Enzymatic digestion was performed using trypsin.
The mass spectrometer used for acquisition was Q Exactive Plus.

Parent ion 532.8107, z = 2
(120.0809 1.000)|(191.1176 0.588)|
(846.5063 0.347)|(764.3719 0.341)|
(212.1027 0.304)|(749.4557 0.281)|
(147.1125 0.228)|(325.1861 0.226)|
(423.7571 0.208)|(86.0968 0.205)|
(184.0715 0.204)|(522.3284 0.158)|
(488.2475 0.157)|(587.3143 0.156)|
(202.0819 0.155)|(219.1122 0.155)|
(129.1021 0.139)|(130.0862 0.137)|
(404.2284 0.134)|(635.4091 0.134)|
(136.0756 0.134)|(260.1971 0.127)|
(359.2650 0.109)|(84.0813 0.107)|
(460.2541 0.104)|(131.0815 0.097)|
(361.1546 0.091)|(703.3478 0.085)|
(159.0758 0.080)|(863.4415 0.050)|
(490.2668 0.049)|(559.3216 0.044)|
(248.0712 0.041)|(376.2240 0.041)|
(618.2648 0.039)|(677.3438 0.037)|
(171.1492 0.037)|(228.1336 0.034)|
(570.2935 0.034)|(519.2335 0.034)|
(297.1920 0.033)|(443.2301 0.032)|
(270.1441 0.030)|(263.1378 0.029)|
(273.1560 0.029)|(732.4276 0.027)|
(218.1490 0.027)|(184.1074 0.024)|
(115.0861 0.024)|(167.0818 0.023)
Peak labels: 147.1125 [y1 +K] | 260.1971 [y2 +L] | 359.2650 [y3 +V] | 522.3284 [y4 +Y] | 635.4091 [y5 +I] | 749.4557 [y6 +N] | 846.5063 [y7 +P] | 423.7571 [y7^2] | 219.1122 [b2 +FA] | 129.1021 [y1-H2O] | 130.0862 [y1-NH3] | 732.4276 [y6-NH3] | 191.1176 [a2] | 184.1074 [internal-PN-CO] | 212.1027 [internal-PN] | 228.1336 [internal-NI] | 263.1378 [internal-YV] | 325.1861 [internal-PNI] | 376.2240 [internal-IYV] | 488.2475 [internal-PNIY] | 490.2668 [internal-NIYV] | 587.3143 [internal-PNIYV] | 84.0813 [K-NH3 immonium] | 86.0968 [L/I immonium] | 120.0809 [F immonium] | 136.0756 [Y immonium]
Possible sequences: {"FAPNIYVLK": 0.99}
Precursor error: +0.2 ppm | Intensity explained: 74% | Precursor neutral mass: 1063.607 Da | Stretches of unproven order: F1-A2